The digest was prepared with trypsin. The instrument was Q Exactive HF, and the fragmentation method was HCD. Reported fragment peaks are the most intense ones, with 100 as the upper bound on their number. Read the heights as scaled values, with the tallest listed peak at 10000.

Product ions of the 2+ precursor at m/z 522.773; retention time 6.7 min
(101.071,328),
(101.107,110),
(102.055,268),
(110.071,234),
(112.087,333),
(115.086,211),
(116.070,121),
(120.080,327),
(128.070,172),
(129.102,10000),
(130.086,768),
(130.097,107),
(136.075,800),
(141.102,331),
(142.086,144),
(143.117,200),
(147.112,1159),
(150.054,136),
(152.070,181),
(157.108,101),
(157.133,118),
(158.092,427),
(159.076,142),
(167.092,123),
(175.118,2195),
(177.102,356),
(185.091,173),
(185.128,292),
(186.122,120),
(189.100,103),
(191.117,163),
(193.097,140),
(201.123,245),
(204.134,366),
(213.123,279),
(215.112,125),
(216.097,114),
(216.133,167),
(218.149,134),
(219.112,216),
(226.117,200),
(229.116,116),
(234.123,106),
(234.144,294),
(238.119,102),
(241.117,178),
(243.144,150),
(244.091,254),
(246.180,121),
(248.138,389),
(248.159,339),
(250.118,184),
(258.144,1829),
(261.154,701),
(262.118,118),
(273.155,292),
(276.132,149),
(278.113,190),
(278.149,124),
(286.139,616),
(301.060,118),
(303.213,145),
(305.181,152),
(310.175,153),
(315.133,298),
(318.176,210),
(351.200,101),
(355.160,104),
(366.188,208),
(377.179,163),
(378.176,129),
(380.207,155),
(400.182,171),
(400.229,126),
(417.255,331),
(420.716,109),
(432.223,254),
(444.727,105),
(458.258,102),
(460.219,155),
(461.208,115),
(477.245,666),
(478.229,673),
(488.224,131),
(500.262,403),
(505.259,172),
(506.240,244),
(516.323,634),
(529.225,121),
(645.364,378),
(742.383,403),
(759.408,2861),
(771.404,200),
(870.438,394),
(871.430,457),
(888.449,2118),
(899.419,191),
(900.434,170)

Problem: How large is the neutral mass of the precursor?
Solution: The m/z less the proton mass (1.00728), all multiplied by 2, is 1043.531 Da.

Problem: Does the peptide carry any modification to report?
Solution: Reportable modification: yes; carbamidomethylation on the N-terminus.

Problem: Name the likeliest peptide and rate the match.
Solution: (+57.02)-VENEVNKR
Conf.: highly likely, 85%

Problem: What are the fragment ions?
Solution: 129.102 = a1+, 759.408 = y6+, 175.118 = y1+, 888.449 = y7+, 258.144 = a2+, 516.323 = y4+, 286.139 = b2+, 871.430 = y7-NH3+, 158.092 = y1-NH3+, 742.383 = y6-NH3+, 645.364 = y5+, 112.087 = Imm-R-NH3, 417.255 = y3+, 102.055 = Imm-E, 244.091 = internal EN, 201.123 = internal EV-CO, 400.182 = b3+, 380.207 = y6++, 243.144 = internal NK, 303.213 = y2+, 400.229 = y3-NH3+, 529.225 = b4+, 229.116 = internal EV, 216.097 = internal EN-CO, 101.107 = Imm-K, 444.727 = y7++, 157.108 = y1-H2O+

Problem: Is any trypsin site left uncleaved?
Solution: Yes, 1; the enzyme did not cut after K7.